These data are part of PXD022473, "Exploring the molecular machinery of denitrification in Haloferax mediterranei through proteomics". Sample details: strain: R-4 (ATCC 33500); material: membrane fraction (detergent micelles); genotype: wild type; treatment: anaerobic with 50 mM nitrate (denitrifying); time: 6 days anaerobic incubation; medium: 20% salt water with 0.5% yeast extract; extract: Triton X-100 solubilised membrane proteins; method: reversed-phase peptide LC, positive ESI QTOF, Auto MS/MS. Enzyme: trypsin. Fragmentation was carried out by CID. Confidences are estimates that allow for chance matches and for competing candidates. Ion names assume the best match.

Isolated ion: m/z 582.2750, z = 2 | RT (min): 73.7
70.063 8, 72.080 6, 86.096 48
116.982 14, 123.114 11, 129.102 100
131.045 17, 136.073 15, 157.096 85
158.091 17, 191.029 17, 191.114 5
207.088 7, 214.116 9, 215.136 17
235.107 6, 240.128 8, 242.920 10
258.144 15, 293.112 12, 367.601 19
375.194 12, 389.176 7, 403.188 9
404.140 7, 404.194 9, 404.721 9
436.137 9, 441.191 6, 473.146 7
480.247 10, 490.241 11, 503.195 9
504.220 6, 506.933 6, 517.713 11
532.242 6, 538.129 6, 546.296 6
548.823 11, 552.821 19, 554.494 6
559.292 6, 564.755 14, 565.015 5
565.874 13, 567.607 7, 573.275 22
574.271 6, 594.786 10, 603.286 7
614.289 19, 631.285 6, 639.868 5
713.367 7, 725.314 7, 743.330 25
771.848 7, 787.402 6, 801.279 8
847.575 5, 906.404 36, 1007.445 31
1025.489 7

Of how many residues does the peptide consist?
A total of 8 residues.

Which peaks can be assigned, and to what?
86.096 is immonium L/I, 129.102 is a(1), 157.096 is b(1), 158.091 is y(1)-NH3, 258.144 is b(2), 293.112 is int(YE), 504.220 is y(7)++, 532.242 is b(4)-H2O, 573.275 is precursor-H2O++, 614.289 is y(4), 725.314 is y(5)-H2O, 743.330 is y(5), 906.404 is y(6), 1007.445 is y(7)

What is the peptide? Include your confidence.
* [Carbamyl]-LTYEYFER (high)

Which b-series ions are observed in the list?
b1 and b2.

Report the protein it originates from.
Cytochrome B (petD, I3R2N7), residues 50 to 57.

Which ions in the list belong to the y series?
y4, y5, y6 and y7.